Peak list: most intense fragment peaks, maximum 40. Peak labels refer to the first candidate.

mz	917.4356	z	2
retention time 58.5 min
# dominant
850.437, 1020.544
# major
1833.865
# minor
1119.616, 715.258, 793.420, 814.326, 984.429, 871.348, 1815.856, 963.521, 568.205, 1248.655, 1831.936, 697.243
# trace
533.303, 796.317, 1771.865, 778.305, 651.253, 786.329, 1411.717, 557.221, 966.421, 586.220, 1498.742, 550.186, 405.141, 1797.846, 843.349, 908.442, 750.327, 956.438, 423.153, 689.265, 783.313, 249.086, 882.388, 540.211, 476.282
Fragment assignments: y8 = 850.437, y10 = 1020.544, precursor = 1833.865, y11 = 1119.616, b6 = 715.258, y7 = 793.420, b7 = 814.326, b9 = 984.429, b8 = 871.348, y9 = 963.521, b5-H2O = 568.205, y12 = 1248.655, b6-H2O = 697.243, y5 = 533.303, b7-H2O = 796.317, a7 = 786.329, y13 = 1411.717, b9-H2O = 966.421, b5 = 586.220, y14 = 1498.742, b4-H2O = 405.141, a8 = 843.349, b7-CH4SO = 750.327, a9 = 956.438, b4 = 423.153, b2 = 249.086, y4 = 476.282
Interpretation: M(ox)TSSYEVGIGPYGSITR
How sure: 0.99
PTMs: oxidation on M1 | Molecular formula: C79H124N20O28S | Precursor mass error: -2.6 ppm | Matched intensity: 86%

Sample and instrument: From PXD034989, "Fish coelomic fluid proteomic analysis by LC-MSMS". Proteolysis was carried out with trypsin. Run on timsTOF Pro.